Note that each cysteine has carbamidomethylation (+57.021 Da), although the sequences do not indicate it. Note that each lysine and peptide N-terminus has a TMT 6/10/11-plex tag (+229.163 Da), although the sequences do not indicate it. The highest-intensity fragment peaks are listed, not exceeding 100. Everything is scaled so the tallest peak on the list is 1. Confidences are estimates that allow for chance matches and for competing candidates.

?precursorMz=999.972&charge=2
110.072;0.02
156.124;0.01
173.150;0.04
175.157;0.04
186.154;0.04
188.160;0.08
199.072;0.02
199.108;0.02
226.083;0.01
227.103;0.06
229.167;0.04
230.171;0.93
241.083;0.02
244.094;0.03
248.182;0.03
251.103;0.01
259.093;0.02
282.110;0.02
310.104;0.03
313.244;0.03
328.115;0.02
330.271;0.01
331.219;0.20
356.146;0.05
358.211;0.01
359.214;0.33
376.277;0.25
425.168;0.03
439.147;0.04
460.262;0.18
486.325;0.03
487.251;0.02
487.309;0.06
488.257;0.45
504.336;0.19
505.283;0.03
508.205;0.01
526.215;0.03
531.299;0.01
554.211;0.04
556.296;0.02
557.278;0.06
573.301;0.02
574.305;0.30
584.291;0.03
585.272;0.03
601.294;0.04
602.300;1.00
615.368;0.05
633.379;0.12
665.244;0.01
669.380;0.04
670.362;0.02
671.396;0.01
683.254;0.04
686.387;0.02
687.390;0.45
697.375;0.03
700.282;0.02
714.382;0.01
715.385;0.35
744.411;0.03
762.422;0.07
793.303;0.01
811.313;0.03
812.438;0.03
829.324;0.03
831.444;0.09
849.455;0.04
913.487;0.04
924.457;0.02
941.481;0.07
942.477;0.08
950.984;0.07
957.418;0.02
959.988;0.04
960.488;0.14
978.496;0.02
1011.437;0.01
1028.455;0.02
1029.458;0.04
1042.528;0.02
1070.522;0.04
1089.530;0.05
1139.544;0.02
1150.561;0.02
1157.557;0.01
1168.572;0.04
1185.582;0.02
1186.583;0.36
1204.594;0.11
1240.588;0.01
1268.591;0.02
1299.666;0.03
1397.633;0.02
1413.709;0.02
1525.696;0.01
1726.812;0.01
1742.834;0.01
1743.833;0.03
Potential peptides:
- EENLPEES[+79.9663]EEQK (confident, 99%)
Molecular formula: C75[13C]8H134N17[15N]2O35P
Monoisotopic mass: 1997.9236 Da
From protein: Golgi integral membrane protein 4 (Golim4, Q8BXA1)
Residues: 533-544
Organism: Mus musculus
Measured neutral mass: 1997.929 Da
Matched peaks: 199.108: int. PE-CO, 226.083: int. EN-H2O, 227.103: int. PE, 230.171: intact tag, 241.083: int. EE-H2O, 244.094: int. EN, 259.093: int. EE, 331.219: a1, 356.146: int. PEE, 359.214: b1, 376.277: y1, 460.262: a2, 486.325: y2-H2O, 487.309: y2-NH3, 488.257: b2, 504.336: y2, 574.305: a3, 584.291: b3-H2O, 585.272: b3-NH3, 602.300: b3, 615.368: y3-H2O, 633.379: y3, 687.390: a4, 697.375: b4-H2O, 715.385: b4, 744.411: y4-H2O, 762.422: y4, 812.438: b5, 831.444: y5-H3PO4, 913.487: a6, 924.457: b6-NH3, 941.481: b6, 942.477: b6 iso1, 950.984: p-H3PO4^2+, 960.488: y6-H3PO4, 1042.528: a7, 1070.522: b7, 1089.530: y7-H3PO4, 1139.544: b8-H3PO4, 1186.583: y8-H3PO4, 1268.591: b9-H3PO4, 1299.666: y9-H3PO4, 1397.633: y9, 1413.709: y10-H3PO4, 1525.696: b11-H3PO4

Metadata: Taxon: Mus musculus. Sample conditions: strain: C57BL/6J; material: pancreatic islets.